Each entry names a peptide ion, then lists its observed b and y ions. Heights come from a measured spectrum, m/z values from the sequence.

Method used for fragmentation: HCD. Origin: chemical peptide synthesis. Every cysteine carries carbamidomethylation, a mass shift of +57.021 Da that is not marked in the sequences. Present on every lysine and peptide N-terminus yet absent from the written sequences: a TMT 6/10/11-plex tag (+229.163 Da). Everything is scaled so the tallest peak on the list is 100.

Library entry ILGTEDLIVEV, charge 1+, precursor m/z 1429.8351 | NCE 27
343.254	8	b1
456.338	10	b2
513.360	5	b3
614.407	6	b4
743.450	14	b5
858.477	48	b6
971.561	53	b7
1084.645	100	b8
1087.588	2	y10
1183.714	70	b9
1312.756	39	b10

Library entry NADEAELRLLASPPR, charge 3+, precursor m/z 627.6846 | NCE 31
175.119	10	y1
344.213	3	b1
369.224	7	y3
415.250	2	b2
456.257	5	y4
511.827	100	y9²⁺
527.294	12	y5
530.277	25	b3
564.796	12	b8²⁺
611.867	31	y11²⁺
640.378	10	y6
659.320	17	b4
676.388	43	y12²⁺
677.880	5	b10²⁺
713.399	7	b11²⁺
730.357	8	b5
733.902	3	y13²⁺
753.462	12	y7
756.915	33	b12²⁺
769.420	6	y14²⁺
805.441	2	b13²⁺
853.967	10	b14²⁺
859.399	51	b6
972.484	2	b7

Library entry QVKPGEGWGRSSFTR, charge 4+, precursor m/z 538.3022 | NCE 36
120.081	13	imm. F
175.119	68	y1
276.167	7	y2
358.229	31	b1
377.204	2	y6²⁺
405.714	3	y7²⁺
407.781	100	b3²⁺
423.235	11	y3
456.308	2	b4²⁺
457.297	16	b2
484.818	10	b5²⁺
498.754	1	y8²⁺
510.267	21	y4
518.637	29	b10³⁺
527.265	91	y9²⁺
547.647	2	b11³⁺
549.340	83	b6²⁺
565.304	16	y13³⁺
576.658	17	b12³⁺
577.850	82	b7²⁺
591.786	2	y10²⁺
597.299	56	y5
598.327	38	y14³⁺
620.297	7	y11²⁺
625.681	24	b13³⁺
659.363	64	b14³⁺
668.823	61	y12²⁺
670.890	15	b8²⁺
699.401	16	b9²⁺
847.452	4	y13²⁺
864.483	2	b12²⁺
896.986	8	y14²⁺

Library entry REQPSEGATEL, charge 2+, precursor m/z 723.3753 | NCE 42
132.102	21	y1
261.145	4	y2
362.192	5	y3
386.271	18	b1
414.232	18	b5²⁺
478.754	52	b6²⁺
490.251	2	y5
507.264	100	b7²⁺
515.314	19	b2
542.783	52	b8²⁺
593.307	21	b9²⁺
643.372	16	b3
657.828	12	b10²⁺
803.378	2	y8
827.457	4	b5
956.500	9	b6
1013.521	15	b7
1084.558	8	b8
1185.606	2	b9
1314.649	1	b10

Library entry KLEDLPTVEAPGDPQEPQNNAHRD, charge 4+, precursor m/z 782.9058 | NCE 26
290.146	5	y2
427.205	5	y3
472.794	12	b4²⁺
476.223	29	y8²⁺
498.242	3	y4
529.337	9	b5²⁺
540.745	4	y9²⁺
577.863	1	b6²⁺
612.285	2	y5
628.387	8	b7²⁺
653.300	100	y11²⁺
677.921	15	b8²⁺
691.319	2	y19³⁺
710.814	3	y12²⁺
726.328	3	y6
742.442	49	b9²⁺
767.356	2	y21³⁺
777.961	91	b10²⁺
787.851	23	y14²⁺
823.369	5	y15²⁺
854.386	1	y7
854.998	3	b12²⁺
887.891	1	y16²⁺
912.511	77	b13²⁺
944.582	3	b4
947.159	2	b22³⁺
951.439	31	y8
1025.067	2	b15²⁺
1036.475	2	y19²⁺
1057.666	3	b5
1080.482	5	y9
1089.588	8	b16²⁺
1093.017	2	y20²⁺
1305.593	3	y11
1354.835	1	b8
1554.914	1	b10